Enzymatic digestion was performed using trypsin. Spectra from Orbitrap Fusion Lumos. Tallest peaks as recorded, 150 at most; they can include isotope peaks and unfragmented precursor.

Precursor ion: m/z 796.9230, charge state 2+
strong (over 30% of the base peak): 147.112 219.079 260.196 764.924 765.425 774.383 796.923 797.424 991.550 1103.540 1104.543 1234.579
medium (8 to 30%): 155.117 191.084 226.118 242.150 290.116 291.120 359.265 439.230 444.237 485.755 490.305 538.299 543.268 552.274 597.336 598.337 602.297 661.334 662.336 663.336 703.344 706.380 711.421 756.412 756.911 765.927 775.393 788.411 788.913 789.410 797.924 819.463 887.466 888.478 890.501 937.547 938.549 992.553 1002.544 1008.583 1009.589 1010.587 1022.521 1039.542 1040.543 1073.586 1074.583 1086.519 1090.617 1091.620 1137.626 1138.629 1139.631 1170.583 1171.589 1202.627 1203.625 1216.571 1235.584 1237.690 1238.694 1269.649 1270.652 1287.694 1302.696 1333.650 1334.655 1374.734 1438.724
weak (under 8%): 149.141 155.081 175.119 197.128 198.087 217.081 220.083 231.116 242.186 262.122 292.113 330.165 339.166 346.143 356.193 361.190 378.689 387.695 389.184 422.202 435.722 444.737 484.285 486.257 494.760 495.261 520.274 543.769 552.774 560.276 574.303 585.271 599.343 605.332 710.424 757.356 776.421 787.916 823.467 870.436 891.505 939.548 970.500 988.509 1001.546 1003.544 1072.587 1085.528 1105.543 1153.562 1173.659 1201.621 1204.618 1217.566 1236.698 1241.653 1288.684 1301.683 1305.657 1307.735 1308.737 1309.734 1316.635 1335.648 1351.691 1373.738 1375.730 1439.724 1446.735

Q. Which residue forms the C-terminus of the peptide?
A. Lysine (K)

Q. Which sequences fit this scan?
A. [+26.0157]-KSNM[+15.9949]VTALTDMVIK
ID confidence: 0.90

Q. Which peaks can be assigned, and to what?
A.
mz,ion
147.112,y1 +K
260.196,y2 +I
359.265,y3 +V
490.305,y4 +M
605.332,y5 +D
706.380,y6 +T
819.463,y7 +L
890.501,y8 +A
991.550,y9 +T
1090.617,y10 +V
1351.691,y12 +NM[+15.9949]
1438.724,y13 +S
155.117,b1 +[+26.0157]-K
242.150,b2 +S
356.193,b3 +N
602.297,b5 +M[+15.9949]V
703.344,b6 +T
774.383,b7 +A
387.695,b7^2
887.466,b8 +L
444.237,b8^2
988.509,b9 +T
494.760,b9^2
1103.540,b10 +D
552.274,b10^2
1234.579,b11 +M
1333.650,b12 +V
1446.735,b13 +I
242.186,y2-H2O
1073.586,y10-NH3
1173.659,y11-CH4SO
1287.694,y12-CH4SO
1374.734,y13-CH4SO
339.166,b3-NH3
439.230,b4-CH4SO
538.299,b5-CH4SO
585.271,b5-NH3
757.356,b7-NH3
378.689,b7-H2O^2
823.467,b8-CH4SO
870.436,b8-NH3
435.722,b8-NH3^2
970.500,b9-H2O
485.755,b9-H2O^2
1039.542,b10-CH4SO
1085.528,b10-H2O
1086.519,b10-NH3
543.268,b10-H2O^2
1170.583,b11-CH4SO
1216.571,b11-H2O
1269.649,b12-CH4SO
574.303,a5
1305.657,a12
764.924,p-CH4SO^2
787.916,p-H2O^2
788.411,p-NH3^2
796.923,p^2
217.081,int. TD
231.116,int. MV
330.165,int. LTD
346.143,int. DMV
444.737,b8^2 isotope
486.257,b9-H2O^2 isotope
495.261,b9^2 isotope
543.769,b10-H2O^2 isotope
552.774,b10^2 isotope
765.425,p-CH4SO^2 isotope
765.927,p-CH4SO^2 2nd isotope
775.393,b7 isotope
788.913,p-NH3^2 isotope
789.410,p-NH3^2 2nd isotope
797.424,p^2 isotope
797.924,p^2 2nd isotope
891.505,y8 isotope
992.553,y9 isotope
1040.543,b10-CH4SO isotope
1074.583,y10-NH3 isotope
1091.620,y10 isotope
1104.543,b10 isotope
1105.543,b10 2nd isotope
1171.589,b11-CH4SO isotope
1217.566,b11-H2O isotope
1235.584,b11 isotope
1270.652,b12-CH4SO isotope
1334.655,b12 isotope
1335.648,b12 2nd isotope
1375.730,y13-CH4SO isotope
1439.724,y13 isotope

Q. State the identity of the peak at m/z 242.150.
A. You are looking at b2 at m/z 242.150, which corresponds to the first 2 residues (KS), charge 1+.

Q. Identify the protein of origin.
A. Chitinase ChiA (chiA, A5FB63), residues 1369 to 1382.

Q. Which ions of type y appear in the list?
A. y1, y2, y3, y4, y5, y6, y7, y8, y9, y10, y12 and y13.

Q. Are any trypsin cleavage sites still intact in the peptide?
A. 1, after K1.